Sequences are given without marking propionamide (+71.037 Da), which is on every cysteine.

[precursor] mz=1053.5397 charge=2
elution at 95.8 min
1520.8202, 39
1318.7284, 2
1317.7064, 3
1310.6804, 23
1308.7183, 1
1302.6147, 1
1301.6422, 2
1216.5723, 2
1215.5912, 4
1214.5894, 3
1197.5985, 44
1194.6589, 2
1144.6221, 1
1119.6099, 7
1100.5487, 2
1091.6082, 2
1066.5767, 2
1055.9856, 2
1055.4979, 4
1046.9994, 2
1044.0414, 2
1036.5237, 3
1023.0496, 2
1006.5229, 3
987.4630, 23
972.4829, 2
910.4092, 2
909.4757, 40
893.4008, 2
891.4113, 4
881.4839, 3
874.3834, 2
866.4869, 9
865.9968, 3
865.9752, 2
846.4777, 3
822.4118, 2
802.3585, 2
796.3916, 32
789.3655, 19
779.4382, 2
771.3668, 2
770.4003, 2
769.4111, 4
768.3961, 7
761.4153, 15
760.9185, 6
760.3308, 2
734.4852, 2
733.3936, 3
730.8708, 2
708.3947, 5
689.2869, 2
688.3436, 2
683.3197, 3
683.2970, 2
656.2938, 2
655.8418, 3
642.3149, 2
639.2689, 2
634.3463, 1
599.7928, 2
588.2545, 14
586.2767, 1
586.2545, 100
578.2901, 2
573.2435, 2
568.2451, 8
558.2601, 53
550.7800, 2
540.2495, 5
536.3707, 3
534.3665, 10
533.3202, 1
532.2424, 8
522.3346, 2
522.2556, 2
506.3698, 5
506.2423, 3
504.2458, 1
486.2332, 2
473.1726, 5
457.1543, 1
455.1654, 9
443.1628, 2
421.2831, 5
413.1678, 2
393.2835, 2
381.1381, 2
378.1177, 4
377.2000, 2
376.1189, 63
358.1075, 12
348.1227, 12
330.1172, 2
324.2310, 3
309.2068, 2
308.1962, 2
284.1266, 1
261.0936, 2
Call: [Formyl]-MESPIPILPLPTPDAETEK - fair; or MES[Formyl]PIPILPLPTPDAETEK - speculative
From protein: Septin-5 (SEPTIN5, Q99719)
Residues: 325-343
Taxon: Homo sapiens
Measured neutral mass: 2105.065 Da
Ions assigned, assuming the first: 261.0936 [a2], 284.1266 [internal-PDA], 308.1962 [internal-PIP], 324.2310 [internal-IPI], 348.1227 [a3], 358.1075 [b3-H2O], 376.1189 [b3], 377.2000 [y3], 413.1678 [internal-PDAE], 421.2831 [internal-PIPI], 455.1654 [b4-H2O], 473.1726 [b4], 506.2423 [y4], 534.3665 [internal-PIPIL], 550.7800 [y10++], 558.2601 [a5], 568.2451 [b5-H2O], 586.2545 [b5], 655.8418 [y12++], 683.2970 [b6], 760.9185 [y14++], 768.3961 [a7], 771.3668 [y7-H2O], 789.3655 [y7], 796.3916 [b7], 865.9752 [y16++], 881.4839 [a8], 909.4757 [b8], 987.4630 [y9], 1006.5229 [b9], 1100.5487 [y10], 1119.6099 [b10], 1197.5985 [y11], 1310.6804 [y12], 1317.7064 [b12], 1520.8202 [y14]

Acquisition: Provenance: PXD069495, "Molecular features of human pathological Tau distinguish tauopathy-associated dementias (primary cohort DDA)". The sample comes from Homo sapiens. Conditions of this sample: material: cerebral cortex; clinical group: Alzheimer disease; extract: sarkosyl-insoluble fraction. Digested with trypsin. Measured on timsTOF Pro.